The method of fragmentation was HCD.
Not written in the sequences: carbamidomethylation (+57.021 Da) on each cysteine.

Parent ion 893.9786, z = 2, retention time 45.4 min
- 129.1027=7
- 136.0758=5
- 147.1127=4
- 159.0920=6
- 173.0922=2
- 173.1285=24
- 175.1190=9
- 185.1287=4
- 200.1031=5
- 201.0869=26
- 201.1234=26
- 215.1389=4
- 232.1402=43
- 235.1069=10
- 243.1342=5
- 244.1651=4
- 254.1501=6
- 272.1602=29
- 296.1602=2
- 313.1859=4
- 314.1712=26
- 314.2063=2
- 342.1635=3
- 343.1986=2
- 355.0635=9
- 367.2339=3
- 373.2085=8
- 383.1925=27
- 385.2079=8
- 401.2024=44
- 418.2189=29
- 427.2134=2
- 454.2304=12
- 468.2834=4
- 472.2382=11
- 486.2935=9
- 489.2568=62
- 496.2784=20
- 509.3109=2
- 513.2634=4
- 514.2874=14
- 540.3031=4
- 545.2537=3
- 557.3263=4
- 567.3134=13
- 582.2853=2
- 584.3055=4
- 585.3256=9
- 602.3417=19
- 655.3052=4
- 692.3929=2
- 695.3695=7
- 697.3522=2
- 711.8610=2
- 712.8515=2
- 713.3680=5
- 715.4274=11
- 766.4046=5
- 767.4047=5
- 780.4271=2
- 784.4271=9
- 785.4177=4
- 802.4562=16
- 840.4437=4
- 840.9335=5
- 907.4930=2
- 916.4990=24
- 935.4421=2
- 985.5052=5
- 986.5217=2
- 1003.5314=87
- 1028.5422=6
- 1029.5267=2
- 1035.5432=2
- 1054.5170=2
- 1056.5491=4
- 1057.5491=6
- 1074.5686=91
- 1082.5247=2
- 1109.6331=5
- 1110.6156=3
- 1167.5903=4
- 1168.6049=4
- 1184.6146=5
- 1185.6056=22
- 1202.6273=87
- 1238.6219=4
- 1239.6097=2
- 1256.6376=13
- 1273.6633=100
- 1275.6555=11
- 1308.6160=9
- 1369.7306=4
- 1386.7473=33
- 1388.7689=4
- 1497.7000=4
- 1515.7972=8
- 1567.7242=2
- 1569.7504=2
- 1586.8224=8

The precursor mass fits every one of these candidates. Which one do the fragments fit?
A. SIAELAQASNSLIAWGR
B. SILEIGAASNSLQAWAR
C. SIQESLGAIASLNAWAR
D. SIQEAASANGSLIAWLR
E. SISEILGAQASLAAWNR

Choice A, SIAELAQASNSLIAWGR. How many b and y ions match? 23 for A, 4 for B, 5 for C, 3 for D and 4 for E.

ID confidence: very high
Peaks accounted for: 175.1190 y1, 232.1402 y2, 418.2189 y3, 489.2568 y4, 602.3417 y5, 715.4274 y6, 802.4562 y7, 916.4990 y8, 1003.5314 y9, 1074.5686 y10, 1202.6273 y11, 1273.6633 y12, 1386.7473 y13, 1515.7972 y14, 1586.8224 y15, 201.1234 b2, 272.1602 b3, 401.2024 b4, 514.2874 b5, 585.3256 b6, 784.4271 b8, 1185.6056 b12, 1369.7306 b14, 1056.5491 y10-H2O, 1057.5491 y10-NH3, 1184.6146 y11-H2O, 1256.6376 y12-NH3, 254.1501 b3-H2O, 383.1925 b4-H2O, 496.2784 b5-H2O, 567.3134 b6-H2O, 695.3695 b7-H2O, 766.4046 b8-H2O, 1054.5170 b11-H2O, 1167.5903 b12-H2O, 173.1285 a2, 244.1651 a3, 373.2085 a4, 486.2935 a5, 557.3263 a6, 173.0922 internal-AE-CO, 185.1287 internal-IA, 200.1031 internal-AQ, 201.0869 internal-AE, 215.1389 internal-EL-CO, 243.1342 internal-EL, 296.1602 internal-IAE-H2O, 313.1859 internal-LAQ, 314.1712 internal-IAE, 314.2063 internal-SLI, 385.2079 internal-AELA, 159.0920 imm W